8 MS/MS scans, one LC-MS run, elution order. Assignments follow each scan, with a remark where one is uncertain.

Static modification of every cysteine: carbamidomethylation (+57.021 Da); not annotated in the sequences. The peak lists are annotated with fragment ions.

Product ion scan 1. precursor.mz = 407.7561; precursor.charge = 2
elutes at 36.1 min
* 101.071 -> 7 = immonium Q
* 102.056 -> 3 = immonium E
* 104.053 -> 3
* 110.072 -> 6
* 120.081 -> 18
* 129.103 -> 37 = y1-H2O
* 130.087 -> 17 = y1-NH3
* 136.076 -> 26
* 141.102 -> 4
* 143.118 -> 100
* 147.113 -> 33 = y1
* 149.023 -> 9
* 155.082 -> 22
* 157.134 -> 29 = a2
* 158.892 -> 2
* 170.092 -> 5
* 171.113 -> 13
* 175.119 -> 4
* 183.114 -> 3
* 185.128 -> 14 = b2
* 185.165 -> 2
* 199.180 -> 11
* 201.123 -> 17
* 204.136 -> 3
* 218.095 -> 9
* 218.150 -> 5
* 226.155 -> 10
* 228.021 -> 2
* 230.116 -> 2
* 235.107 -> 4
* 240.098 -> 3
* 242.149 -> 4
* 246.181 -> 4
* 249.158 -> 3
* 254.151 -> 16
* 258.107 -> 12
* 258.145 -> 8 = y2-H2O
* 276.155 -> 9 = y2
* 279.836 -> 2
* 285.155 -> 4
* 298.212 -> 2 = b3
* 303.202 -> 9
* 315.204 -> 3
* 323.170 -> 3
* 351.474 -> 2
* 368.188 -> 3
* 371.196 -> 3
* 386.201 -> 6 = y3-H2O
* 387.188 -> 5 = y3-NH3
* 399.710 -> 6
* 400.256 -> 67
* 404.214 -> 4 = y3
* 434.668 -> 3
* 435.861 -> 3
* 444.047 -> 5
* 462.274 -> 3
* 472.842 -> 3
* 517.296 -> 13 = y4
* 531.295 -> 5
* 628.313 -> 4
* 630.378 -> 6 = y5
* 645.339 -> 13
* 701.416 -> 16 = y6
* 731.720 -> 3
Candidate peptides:
1) IAILQEK (confidence 99%)
Neutral mass: 813.498 Da
Likely interfering peptide: GLNMPGVK (2+), giving 171.113 (b2); 246.181 (y2); 285.155 (b3); 303.202 (y3); 400.256 (y4); 531.295 (y5); 645.339 (y6)

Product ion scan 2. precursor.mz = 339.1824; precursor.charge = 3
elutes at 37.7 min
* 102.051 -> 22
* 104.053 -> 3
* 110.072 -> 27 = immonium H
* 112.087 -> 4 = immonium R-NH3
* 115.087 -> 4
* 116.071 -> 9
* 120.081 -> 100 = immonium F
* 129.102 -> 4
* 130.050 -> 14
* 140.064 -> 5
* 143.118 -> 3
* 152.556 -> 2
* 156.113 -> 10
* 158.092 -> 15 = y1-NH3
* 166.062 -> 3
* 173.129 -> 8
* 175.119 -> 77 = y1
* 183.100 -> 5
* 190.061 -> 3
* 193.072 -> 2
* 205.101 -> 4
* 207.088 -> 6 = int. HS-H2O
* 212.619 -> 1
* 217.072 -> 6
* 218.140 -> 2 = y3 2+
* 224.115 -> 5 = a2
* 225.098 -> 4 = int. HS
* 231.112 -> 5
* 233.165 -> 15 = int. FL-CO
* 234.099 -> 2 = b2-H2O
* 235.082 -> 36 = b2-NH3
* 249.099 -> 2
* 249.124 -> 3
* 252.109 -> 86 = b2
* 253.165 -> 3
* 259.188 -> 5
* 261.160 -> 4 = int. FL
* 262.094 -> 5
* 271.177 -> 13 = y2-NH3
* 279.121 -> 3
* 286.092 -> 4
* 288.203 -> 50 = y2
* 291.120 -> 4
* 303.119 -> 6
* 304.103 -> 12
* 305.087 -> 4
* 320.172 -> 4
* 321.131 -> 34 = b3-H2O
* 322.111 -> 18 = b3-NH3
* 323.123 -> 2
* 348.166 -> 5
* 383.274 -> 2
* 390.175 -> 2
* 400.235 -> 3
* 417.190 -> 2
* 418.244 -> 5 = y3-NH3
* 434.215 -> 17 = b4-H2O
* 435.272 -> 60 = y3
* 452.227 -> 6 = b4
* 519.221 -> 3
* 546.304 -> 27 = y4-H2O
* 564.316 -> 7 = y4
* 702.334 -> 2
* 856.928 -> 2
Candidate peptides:
1) NHSLEFLR (confidence 99%)
Neutral mass: 1014.525 Da

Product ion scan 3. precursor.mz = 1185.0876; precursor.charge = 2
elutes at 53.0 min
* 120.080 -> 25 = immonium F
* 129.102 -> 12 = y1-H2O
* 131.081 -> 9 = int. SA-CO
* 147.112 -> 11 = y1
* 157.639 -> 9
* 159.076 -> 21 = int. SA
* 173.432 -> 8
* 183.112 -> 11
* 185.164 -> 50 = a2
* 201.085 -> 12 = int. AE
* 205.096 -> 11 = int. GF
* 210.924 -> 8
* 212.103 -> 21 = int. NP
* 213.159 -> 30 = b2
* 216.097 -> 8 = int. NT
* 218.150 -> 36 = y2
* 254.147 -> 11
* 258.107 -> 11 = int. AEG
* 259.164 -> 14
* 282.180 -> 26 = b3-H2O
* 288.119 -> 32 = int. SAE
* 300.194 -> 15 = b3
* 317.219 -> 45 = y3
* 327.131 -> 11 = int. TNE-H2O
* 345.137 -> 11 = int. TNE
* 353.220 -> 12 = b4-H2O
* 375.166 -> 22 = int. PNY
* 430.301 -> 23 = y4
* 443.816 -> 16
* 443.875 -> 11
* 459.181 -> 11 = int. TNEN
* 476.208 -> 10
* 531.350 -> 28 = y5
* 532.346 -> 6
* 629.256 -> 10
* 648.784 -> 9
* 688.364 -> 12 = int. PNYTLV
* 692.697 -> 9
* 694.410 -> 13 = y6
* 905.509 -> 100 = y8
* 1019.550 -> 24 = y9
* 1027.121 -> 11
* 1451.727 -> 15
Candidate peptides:
1) VLSAEGFNTSTNENPNYTLVAK (confidence 90%)
Neutral mass: 2368.161 Da

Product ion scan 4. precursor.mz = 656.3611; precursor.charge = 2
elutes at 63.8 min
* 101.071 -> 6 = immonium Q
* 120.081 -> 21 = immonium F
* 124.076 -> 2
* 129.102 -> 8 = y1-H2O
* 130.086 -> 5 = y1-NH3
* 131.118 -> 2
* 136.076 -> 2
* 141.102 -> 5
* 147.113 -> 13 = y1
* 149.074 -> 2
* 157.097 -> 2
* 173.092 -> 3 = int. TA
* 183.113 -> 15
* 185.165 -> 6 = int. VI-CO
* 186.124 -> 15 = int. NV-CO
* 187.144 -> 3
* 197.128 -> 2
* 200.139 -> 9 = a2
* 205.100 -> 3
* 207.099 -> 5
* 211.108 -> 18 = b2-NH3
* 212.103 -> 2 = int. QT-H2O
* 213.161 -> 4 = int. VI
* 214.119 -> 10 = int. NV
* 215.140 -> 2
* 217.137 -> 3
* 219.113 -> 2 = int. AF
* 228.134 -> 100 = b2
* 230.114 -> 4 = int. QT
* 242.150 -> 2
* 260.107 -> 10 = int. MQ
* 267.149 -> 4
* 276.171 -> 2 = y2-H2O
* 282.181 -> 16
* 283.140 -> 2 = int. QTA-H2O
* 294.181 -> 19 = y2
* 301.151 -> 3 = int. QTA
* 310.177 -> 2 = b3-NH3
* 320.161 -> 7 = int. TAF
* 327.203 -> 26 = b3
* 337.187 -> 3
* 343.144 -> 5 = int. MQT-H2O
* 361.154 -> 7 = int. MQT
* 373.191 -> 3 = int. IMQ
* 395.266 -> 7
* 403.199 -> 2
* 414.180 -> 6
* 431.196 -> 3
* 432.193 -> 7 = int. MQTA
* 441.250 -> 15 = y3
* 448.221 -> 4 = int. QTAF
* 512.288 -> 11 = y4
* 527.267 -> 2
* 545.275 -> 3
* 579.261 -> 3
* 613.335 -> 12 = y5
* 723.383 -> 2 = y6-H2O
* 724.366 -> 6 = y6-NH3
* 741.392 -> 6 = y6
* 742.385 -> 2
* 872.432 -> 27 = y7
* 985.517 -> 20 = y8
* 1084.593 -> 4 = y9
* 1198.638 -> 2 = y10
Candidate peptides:
1) INVIMQTAFFK (confidence 99%)
Neutral mass: 1310.708 Da

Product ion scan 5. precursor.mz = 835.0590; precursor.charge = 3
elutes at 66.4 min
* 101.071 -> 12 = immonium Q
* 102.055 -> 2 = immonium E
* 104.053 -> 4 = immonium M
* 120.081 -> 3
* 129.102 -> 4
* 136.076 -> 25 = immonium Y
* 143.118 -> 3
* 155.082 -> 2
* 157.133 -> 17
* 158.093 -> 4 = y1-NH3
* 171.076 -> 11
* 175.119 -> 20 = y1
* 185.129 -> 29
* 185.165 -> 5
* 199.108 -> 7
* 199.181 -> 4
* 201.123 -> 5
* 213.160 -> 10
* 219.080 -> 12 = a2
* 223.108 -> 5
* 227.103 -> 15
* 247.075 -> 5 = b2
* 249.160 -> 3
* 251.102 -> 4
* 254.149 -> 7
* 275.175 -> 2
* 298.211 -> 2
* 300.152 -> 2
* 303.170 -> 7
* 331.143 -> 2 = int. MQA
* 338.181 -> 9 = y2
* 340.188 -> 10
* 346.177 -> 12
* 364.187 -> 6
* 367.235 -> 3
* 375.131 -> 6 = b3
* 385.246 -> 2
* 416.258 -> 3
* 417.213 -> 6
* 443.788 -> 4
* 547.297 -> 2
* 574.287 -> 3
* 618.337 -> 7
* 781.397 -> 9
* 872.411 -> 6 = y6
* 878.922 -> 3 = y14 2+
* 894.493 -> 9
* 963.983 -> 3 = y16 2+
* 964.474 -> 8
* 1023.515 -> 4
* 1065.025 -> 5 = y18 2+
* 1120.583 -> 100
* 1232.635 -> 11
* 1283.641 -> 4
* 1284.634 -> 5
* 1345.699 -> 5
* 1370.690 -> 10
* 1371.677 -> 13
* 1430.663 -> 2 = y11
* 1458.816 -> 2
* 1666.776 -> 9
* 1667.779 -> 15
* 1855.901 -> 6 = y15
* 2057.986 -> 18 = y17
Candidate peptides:
1) DMQAMAVGLRESVQDEYIEYR (confidence 99%)
Neutral mass: 2502.155 Da
Likely interfering peptide: IAISYPEIYAMQIR (2+), giving 185.129 (b2); 298.211 (b3); 385.246 (b4); 416.258 (y3); 547.297 (y4); 618.337 (y5); 781.397 (y6); 1120.583 (y9); 1283.641 (y10)

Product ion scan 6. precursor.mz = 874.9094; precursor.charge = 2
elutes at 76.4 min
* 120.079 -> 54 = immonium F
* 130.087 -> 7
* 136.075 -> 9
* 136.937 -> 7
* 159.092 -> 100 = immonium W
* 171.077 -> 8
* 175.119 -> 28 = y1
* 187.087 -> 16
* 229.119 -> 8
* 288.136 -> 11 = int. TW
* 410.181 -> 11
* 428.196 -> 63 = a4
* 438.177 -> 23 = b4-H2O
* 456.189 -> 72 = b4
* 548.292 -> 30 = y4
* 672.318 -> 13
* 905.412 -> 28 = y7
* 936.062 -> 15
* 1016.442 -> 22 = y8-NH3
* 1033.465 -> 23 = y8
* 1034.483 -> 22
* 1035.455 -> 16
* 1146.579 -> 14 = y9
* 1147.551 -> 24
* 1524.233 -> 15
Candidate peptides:
1) [Gln->pyro-Glu]-QGTWFLQNQDELMR (confidence 90%)
Neutral mass: 1747.804 Da

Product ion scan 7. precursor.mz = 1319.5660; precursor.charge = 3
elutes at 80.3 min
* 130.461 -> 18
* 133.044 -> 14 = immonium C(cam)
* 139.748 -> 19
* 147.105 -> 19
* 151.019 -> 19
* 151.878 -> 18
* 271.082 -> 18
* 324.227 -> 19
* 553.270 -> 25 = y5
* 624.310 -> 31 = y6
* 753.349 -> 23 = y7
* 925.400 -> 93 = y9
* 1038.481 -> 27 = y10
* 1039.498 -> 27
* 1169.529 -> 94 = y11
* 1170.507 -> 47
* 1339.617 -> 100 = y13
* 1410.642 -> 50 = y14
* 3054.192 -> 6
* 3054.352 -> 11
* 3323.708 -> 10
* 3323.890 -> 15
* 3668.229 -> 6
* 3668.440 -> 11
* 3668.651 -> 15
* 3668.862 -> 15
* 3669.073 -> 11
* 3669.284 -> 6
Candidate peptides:
1) SEDCYIDLLTDSGTNAM[Oxidation]SDQQWAGIMIGDEAYAGSR (confidence 60%)
Neutral mass: 3955.676 Da

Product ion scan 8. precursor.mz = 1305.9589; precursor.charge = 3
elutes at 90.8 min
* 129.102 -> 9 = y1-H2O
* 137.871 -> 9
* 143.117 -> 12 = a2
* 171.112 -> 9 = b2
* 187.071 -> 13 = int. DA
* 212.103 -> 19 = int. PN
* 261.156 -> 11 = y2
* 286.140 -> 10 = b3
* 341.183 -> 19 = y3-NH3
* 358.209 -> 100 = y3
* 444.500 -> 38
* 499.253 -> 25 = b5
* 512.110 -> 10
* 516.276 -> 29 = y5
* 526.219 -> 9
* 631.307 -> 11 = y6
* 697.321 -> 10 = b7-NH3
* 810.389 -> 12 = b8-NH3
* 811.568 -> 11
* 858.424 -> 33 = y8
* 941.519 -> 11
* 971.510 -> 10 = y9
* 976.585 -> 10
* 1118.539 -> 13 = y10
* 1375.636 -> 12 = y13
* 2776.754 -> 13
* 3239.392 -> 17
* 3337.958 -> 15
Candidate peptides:
1) AVDNVNTLIAEELDGMDALEQGEIDAAM[Oxidation]LNLDGTPNK (confidence 65%)
2) AVDNVNTLIAEELDGMDALEQGEIDSAMLNLDGTPNK (confidence 25%)
More than one sequence is compatible with the scan.
Neutral mass: 3914.855 Da

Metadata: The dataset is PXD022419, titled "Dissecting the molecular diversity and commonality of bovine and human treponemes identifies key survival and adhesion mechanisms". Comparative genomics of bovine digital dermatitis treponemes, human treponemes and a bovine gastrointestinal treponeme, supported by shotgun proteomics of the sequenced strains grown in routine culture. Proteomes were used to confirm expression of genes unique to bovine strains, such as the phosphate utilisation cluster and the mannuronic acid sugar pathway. Experimental condition: material: cell pellet. Protein digestion was performed with trypsin. Mass spectrometer: Q Exactive.